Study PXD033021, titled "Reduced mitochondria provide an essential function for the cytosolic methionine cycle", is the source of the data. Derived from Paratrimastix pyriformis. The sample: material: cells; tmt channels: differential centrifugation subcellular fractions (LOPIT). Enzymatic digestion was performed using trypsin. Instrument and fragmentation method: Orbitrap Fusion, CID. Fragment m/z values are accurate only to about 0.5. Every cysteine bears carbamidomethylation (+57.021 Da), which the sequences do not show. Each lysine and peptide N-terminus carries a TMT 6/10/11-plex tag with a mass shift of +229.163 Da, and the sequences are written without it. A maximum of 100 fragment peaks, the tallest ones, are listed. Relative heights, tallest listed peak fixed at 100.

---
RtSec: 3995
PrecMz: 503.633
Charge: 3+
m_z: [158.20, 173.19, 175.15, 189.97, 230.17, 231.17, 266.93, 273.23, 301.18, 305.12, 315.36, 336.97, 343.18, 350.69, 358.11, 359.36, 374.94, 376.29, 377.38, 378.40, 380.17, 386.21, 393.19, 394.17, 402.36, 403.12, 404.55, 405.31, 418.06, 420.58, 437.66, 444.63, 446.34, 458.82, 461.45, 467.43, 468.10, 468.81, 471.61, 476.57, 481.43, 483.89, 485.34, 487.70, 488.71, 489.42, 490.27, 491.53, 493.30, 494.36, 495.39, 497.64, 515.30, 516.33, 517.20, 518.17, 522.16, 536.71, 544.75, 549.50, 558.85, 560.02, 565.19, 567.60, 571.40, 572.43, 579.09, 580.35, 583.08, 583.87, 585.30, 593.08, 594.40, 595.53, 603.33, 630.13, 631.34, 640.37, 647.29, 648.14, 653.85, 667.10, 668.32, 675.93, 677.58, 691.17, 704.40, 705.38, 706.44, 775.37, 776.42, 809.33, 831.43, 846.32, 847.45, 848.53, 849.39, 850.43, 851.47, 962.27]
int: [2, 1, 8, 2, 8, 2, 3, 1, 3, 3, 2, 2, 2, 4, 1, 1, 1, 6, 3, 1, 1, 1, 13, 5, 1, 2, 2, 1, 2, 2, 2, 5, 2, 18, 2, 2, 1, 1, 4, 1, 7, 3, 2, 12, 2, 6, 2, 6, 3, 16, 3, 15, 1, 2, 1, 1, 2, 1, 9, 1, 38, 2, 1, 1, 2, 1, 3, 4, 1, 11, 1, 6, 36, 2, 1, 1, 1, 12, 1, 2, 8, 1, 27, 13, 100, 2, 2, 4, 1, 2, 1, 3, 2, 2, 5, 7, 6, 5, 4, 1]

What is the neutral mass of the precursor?
The value is 1507.877 Da, the product of (m/z − 1.00728) and 3.

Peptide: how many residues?
Peptide length = 9 residues.

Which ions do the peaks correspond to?
y1 175.15, y3 393.19, y7 809.33, y8++ 583.87, b1 343.18, b4++ 458.82, b5++ 494.36, b6++ 558.85, b7++ 594.40, b8++ 668.32, y2-NH3 305.12, parent-H2O+++ 497.64, y3 13C 394.17

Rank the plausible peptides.
LKSEAEAFR
Assignment confidence: very strong
Other candidates: none found

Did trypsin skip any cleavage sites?
1: after K2.